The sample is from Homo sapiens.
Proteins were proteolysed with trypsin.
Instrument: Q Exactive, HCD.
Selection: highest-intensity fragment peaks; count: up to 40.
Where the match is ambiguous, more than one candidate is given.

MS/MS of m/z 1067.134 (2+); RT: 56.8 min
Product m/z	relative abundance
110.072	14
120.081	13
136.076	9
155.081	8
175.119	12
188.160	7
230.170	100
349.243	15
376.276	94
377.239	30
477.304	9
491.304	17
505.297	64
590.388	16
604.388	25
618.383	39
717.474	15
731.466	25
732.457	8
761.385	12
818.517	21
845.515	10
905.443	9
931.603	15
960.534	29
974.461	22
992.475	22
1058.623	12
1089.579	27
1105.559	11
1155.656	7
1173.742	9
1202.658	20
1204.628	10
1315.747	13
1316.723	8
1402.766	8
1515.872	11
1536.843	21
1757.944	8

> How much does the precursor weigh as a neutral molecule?
M = (m/z − 1.00728) × 2 = 2132.253 Da.

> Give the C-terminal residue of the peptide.
That is lysine (K).

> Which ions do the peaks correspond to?
F immonium at 120.081 | whole tag at 230.170 | a1 at 349.243 | y1 at 376.276 | b1 at 377.239 | a2 at 477.304 | y2 at 491.304 | b2 at 505.297 | a3 at 590.388 | y3 at 604.388 | b3 at 618.383 | y4 at 717.474 | b4 at 731.466 | y5 at 818.517 | b5 at 845.515 | y6 at 931.603 | b6 at 960.534 | precursor-17^2 at 1058.623 | b7 at 1089.579 | y8 at 1173.742 | b8 at 1202.658 | b9 at 1315.747 | y11 at 1515.872

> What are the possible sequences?
#1 (+229.16)-FQILNDEIITILDK(+229.16), probability 0.99

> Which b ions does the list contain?
b1, b2, b3, b4, b5, b6, b7, b8 and b9.

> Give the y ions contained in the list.
y1, y2, y3, y4, y5, y6, y8 and y11.